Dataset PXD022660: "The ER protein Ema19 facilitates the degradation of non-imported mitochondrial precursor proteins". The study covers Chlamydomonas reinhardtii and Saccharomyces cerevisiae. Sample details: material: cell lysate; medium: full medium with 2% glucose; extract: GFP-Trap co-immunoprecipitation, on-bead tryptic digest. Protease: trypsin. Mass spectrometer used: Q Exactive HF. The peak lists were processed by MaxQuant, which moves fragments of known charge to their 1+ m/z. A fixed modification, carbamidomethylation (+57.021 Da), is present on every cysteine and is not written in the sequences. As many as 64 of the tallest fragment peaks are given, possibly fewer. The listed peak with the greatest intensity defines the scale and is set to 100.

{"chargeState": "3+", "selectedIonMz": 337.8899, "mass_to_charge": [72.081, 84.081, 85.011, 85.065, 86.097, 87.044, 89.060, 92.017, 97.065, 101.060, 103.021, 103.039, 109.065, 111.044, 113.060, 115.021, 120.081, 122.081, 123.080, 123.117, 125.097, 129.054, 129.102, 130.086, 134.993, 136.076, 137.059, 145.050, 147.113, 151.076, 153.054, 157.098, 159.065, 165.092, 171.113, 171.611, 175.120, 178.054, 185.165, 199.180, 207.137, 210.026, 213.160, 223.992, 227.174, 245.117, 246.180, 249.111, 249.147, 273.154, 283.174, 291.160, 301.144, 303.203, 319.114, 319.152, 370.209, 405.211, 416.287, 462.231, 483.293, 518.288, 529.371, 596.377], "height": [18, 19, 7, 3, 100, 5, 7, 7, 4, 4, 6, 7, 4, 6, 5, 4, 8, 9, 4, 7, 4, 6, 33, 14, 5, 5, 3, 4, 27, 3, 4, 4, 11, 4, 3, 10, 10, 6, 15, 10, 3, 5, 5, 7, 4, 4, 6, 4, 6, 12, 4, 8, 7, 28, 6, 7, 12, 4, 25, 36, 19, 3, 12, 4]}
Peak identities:
* 147.113 = y1
* 246.180 = y2
* 303.203 = y3
* 416.287 = y4
* 529.371 = y5
* 273.154 = b3
* 370.209 = b4
* 483.293 = b5
* 596.377 = b6
* 129.102 = y1-H2O
* 130.086 = y1-NH3
* 157.098 = int(GV)
* 171.113 = int(IG)
* 199.180 = int(LL-CO)
* 227.174 = int(LL)
* 72.081 = Imm-V
* 84.081 = Imm-K-NH3
* 86.097 = Imm-L/I
Best hit: KGSPLLIGVK - confident, 99%
PTMs: none | Chemical formula: C47H86N12O12 | Precursor error: -0.9 ppm | Intensity explained: 54% | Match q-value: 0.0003 | From protein: Glutamine--fructose-6-phosphate aminotransferase [isomerizing] (GFA1, P14742) | Neutral mass: 1010.648 Da | Residues the ladder does not order: K1-S3